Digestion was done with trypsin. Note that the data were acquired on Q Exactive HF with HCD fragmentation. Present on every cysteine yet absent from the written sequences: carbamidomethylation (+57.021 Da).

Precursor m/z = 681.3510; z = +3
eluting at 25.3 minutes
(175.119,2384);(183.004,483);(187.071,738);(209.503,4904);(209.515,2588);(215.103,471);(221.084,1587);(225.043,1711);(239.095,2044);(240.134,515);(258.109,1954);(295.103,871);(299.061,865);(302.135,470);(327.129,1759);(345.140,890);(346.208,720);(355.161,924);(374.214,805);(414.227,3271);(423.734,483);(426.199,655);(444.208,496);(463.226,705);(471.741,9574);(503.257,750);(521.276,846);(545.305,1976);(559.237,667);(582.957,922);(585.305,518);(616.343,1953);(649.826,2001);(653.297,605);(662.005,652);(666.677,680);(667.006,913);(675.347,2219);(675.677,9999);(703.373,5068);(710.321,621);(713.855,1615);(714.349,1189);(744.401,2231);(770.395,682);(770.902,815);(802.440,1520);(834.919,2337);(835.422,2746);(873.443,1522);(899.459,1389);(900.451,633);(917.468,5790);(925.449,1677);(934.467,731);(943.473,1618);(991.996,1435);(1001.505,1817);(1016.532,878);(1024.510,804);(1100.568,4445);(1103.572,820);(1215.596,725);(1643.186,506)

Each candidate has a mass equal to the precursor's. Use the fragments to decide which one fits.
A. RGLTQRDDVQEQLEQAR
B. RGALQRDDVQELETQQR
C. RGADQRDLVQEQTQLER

Choice A (RGLTQRDDVQEQLEQAR).

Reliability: 99%
Explained peaks: precursor-NH3+++ = 675.677; b8++ = 471.741; y9 = 1100.568; b7++ = 414.227; b14++ M+1 = 835.422; y1 = 175.119; b14++ = 834.919; y6 = 744.401; precursor-H2O+++ = 675.347; b11++ = 649.826; y5 = 616.343; y8 = 1001.505; b8-NH3 = 925.449; y16++ = 943.473; b12++ = 713.855; y7 = 873.443; b9++ = 521.276; b13++ M+1 = 770.902; y3 = 374.214; b9-NH3 = 1024.510; y4 = 503.257; b16++ = 934.467; y10 = 1215.596; b8-NH3++ = 463.226; b13++ = 770.395; b10++ = 585.305; int DV = 215.103
Likely interfering peptide: ADASVDVSAGAAAGAK, 2+, precursor 680.84. Ions: b2 = 187.071; b3 = 258.109; b4 = 345.140; y4 = 346.208; b5 = 444.208; y7 = 545.305; b6 = 559.237; y9 = 703.373; y10 = 802.440; y11 = 917.468; y12 = 1016.532; y13 = 1103.572